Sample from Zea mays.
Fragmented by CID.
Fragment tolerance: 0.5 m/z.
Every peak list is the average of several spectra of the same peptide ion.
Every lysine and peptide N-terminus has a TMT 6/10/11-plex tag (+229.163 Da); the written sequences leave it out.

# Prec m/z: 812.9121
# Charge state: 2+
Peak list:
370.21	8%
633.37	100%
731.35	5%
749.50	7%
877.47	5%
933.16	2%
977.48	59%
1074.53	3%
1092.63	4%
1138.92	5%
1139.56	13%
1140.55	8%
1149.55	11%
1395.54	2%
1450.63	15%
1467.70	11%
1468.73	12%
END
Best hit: VFGDTAGDFVPDR
Chance of being right: 0.99
PTMs: only the fixed ones
Molecular formula: C70[13C]4H110N17[15N]O23
Backbone bonds with an ion: 8 of 12
Identified fragments:
| m/z | ion |
|---|---|
| 633.37 | y5 |
| 977.48 | y9 |
| 1450.63 | b12 |
| 1139.56 | b9 |
| 1149.55 | y11 |
| 370.21 | y3-NH3 |
| 1140.55 | b9 isotope |
| 749.50 | b5 |
| 877.47 | b7 |
| 1092.63 | y10 |
| 1074.53 | y10-H2O |